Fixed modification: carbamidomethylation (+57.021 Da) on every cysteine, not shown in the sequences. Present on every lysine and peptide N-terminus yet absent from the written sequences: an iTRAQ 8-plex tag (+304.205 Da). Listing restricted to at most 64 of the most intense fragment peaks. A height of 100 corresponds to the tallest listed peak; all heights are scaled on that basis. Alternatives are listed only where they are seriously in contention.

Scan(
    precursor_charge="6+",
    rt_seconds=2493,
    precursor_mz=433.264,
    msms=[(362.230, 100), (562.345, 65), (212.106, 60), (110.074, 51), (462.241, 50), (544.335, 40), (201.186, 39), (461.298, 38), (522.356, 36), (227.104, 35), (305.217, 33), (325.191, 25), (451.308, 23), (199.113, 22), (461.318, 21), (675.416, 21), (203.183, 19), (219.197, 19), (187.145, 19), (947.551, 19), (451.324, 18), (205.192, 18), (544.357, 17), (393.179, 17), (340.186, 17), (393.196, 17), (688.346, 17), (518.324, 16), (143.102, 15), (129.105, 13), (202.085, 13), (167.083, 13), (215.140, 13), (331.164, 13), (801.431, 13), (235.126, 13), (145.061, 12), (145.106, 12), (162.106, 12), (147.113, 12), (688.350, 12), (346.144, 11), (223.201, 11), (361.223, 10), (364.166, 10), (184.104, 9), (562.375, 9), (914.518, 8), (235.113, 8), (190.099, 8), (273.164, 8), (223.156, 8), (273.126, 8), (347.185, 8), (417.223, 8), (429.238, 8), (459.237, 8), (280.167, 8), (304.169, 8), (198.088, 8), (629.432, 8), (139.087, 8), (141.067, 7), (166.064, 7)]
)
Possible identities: {"GVTIASGGVLPNIHPELLAK": "90%"}
Matched intensity: 35%; Bond coverage: 6 of 19; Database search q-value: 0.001; Measured neutral mass: 2593.540 Da; Order not shown by the fragments: I4-G8, V9-L18
Assigned peaks:
- Imm-H, 110.074
- int. PEL, 340.186
- b1+, 362.230
- y1+, 451.324
- b2+, 461.298
- int. PNIH, 462.241
- y2+, 522.356
- b3-H2O+, 544.335
- b3+, 562.345
- b8+, 947.551

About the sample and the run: Biological source: Felis catus. Sample details: time: 7 days post-infection. The protease used was trypsin. Measured on TripleTOF 5600.